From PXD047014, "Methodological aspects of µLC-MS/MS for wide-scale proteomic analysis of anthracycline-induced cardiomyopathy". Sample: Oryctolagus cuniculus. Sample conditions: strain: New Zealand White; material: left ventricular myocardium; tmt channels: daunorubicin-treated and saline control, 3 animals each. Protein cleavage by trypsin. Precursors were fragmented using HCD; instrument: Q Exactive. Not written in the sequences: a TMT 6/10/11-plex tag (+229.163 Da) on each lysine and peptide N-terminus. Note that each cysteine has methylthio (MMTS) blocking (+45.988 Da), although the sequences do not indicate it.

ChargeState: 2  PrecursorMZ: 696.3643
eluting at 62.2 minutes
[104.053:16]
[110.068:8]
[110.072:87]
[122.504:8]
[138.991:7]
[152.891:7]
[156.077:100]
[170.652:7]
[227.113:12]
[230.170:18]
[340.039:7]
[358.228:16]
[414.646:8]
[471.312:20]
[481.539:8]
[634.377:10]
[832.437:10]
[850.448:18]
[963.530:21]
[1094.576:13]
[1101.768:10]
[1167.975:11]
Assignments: 104.053 (imm M); 110.072 (imm H); 156.077 (y1); 227.113 (y2); 230.170 (tag ion); 358.228 (b1); 471.312 (b2); 634.377 (b3); 832.437 (b5-H2O); 850.448 (b5); 963.530 (b6); 1094.576 (b7)
Peptide: QLYESLMAAH - very high
Bonds covered: 8 of 9; Peptide ends: one end was not made by the enzyme